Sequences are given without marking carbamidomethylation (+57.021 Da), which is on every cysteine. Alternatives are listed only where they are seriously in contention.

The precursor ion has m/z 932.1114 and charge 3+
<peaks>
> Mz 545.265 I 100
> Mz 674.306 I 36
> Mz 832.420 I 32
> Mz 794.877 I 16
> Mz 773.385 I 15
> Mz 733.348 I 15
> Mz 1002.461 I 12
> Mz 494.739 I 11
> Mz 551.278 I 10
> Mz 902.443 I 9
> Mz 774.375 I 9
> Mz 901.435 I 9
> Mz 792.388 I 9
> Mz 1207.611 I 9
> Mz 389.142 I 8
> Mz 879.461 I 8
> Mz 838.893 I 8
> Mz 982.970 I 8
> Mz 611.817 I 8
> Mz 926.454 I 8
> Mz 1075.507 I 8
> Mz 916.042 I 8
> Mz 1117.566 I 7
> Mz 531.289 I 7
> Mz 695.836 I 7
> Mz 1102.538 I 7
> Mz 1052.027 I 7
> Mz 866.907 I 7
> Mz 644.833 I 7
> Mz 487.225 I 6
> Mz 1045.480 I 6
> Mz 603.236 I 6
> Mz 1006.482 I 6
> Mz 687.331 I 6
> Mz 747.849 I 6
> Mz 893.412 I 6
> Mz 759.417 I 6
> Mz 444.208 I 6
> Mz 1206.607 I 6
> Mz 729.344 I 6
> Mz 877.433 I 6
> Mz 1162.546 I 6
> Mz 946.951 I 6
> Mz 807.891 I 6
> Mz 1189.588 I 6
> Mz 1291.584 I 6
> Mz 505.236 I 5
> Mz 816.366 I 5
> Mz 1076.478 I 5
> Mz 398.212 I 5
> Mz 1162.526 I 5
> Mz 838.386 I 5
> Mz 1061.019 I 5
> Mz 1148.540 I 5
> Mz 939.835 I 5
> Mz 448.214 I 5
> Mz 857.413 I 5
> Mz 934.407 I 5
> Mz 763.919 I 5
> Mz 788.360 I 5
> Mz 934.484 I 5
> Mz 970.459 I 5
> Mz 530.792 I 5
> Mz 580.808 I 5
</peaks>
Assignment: QNYVDLVSSLSPSLESSSQVEPGTDR
Probability: 0.99
Modified residues: none
Calculated monoisotopic mass: 2793.3305 Da
Mass error: -6.5 ppm
Matched intensity: 60%
Cleavages seen: 15 of 25
Source protein: Enoyl-CoA delta isomerase 2 (ECI2, O75521)
Species: Homo sapiens
Residues whose order the peaks leave open: Q1-V4, D5-L6, P12-L14, G23-R26
Matched peaks:
* 389.142 = b3-NH3+
* 444.208 = internal-SQVE
* 448.214 = y4+
* 487.225 = b4-H2O+
* 494.739 = y9++
* 505.236 = b4+
* 545.265 = y5+
* 603.236 = b5-NH3+
* 674.306 = y6+
* 733.348 = b6+
* 773.385 = y7+
* 794.877 = y15++
* 832.420 = b7+
* 838.386 = y16++
* 838.893 = y16++ M+1
* 901.435 = y8+
* 902.443 = b8-NH3+
* 926.454 = parent-NH3+++
* 970.459 = y9-H2O+
* 1006.482 = b9+
* 1075.507 = y10+
* 1102.538 = b10-NH3+
* 1162.526 = y11+
* 1189.588 = b11-NH3+
* 1206.607 = b11+
* 1207.611 = b11+ M+1
* 1291.584 = y12+

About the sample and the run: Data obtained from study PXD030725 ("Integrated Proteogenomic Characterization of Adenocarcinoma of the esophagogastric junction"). The sample originates from Homo sapiens. Conditions of this sample: material: esophagogastric junction tissue. Protease: trypsin. Recorded on autoflex.